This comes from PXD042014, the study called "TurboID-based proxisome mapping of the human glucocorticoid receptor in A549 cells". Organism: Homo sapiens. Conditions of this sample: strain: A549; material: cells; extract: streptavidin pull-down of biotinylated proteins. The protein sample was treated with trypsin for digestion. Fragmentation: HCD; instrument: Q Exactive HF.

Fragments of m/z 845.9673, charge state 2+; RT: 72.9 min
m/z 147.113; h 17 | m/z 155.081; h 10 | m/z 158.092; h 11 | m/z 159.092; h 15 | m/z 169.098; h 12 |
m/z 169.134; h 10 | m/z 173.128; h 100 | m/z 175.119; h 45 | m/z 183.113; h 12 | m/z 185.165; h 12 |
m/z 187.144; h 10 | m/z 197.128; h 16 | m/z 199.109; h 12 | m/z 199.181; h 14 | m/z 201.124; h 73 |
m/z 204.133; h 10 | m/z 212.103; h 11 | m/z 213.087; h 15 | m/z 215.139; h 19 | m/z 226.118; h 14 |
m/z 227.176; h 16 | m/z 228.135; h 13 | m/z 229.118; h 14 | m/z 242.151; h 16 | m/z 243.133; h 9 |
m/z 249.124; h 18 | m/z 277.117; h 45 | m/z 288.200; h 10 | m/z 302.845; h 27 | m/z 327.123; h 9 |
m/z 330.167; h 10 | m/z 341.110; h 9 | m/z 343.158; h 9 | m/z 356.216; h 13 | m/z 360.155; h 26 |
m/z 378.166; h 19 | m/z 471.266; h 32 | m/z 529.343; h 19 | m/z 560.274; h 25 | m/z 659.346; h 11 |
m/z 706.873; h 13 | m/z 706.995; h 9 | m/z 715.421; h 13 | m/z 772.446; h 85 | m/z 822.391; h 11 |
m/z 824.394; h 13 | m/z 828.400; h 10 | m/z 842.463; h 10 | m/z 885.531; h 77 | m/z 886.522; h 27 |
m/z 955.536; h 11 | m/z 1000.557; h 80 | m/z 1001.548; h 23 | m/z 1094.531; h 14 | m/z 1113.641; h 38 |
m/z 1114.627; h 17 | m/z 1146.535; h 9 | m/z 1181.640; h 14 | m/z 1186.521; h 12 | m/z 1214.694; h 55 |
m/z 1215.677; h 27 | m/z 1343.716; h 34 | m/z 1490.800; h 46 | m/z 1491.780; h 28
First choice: TVFETLDIGWQLLR
ID confidence: 90%
Mods: none | Monoisotopic mass: 1689.9090 Da | Share of listed intensity explained: 66% | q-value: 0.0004 | From protein: V-type proton ATPase subunit B, brain isoform (ATP6V1B2, P21281) | Taxon: Homo sapiens
Marked peaks:
m/z 147.113; h 17; id unknown | m/z 155.081; h 10; id unknown | m/z 158.092; h 11; id y1-NH3+ | m/z 159.092; h 15; id imm(W) | m/z 169.098; h 12; id unknown |
m/z 169.134; h 10; id unknown | m/z 173.128; h 100; id a2+ | m/z 175.119; h 45; id y1+ | m/z 183.113; h 12; id b2-H2O+ | m/z 185.165; h 12; id unknown |
m/z 187.144; h 10; id TL-CO internal | m/z 197.128; h 16; id TL-H2O internal | m/z 199.109; h 12; id unknown | m/z 199.181; h 14; id LL-CO internal | m/z 201.124; h 73; id b2+ |
m/z 204.133; h 10; id unknown | m/z 212.103; h 11; id unknown | m/z 213.087; h 15; id unknown | m/z 215.139; h 19; id TL internal | m/z 226.118; h 14; id unknown |
m/z 227.176; h 16; id LL internal | m/z 228.135; h 13; id unknown | m/z 229.118; h 14; id LD internal | m/z 242.151; h 16; id QL internal | m/z 243.133; h 9; id unknown |
m/z 249.124; h 18; id FE-CO internal | m/z 277.117; h 45; id FE internal | m/z 288.200; h 10; id y2+ | m/z 302.845; h 27; id unknown | m/z 327.123; h 9; id unknown |
m/z 330.167; h 10; id TLD internal | m/z 341.110; h 9; id unknown | m/z 343.158; h 9; id unknown | m/z 356.216; h 13; id unknown | m/z 360.155; h 26; id FET-H2O internal |
m/z 378.166; h 19; id FET internal | m/z 471.266; h 32; id unknown | m/z 529.343; h 19; id y4+ | m/z 560.274; h 25; id b5-H2O+ | m/z 659.346; h 11; id unknown |
m/z 706.873; h 13; id unknown | m/z 706.995; h 9; id unknown | m/z 715.421; h 13; id y5+ | m/z 772.446; h 85; id y6+ | m/z 822.391; h 11; id unknown |
m/z 824.394; h 13; id unknown | m/z 828.400; h 10; id unknown | m/z 842.463; h 10; id unknown | m/z 885.531; h 77; id y7+ | m/z 886.522; h 27; id unknown |
m/z 955.536; h 11; id unknown | m/z 1000.557; h 80; id y8+ | m/z 1001.548; h 23; id unknown | m/z 1094.531; h 14; id unknown | m/z 1113.641; h 38; id y9+ |
m/z 1114.627; h 17; id unknown | m/z 1146.535; h 9; id unknown | m/z 1181.640; h 14; id unknown | m/z 1186.521; h 12; id unknown | m/z 1214.694; h 55; id y10+ |
m/z 1215.677; h 27; id unknown | m/z 1343.716; h 34; id y11+ | m/z 1490.800; h 46; id y12+ | m/z 1491.780; h 28; id unknown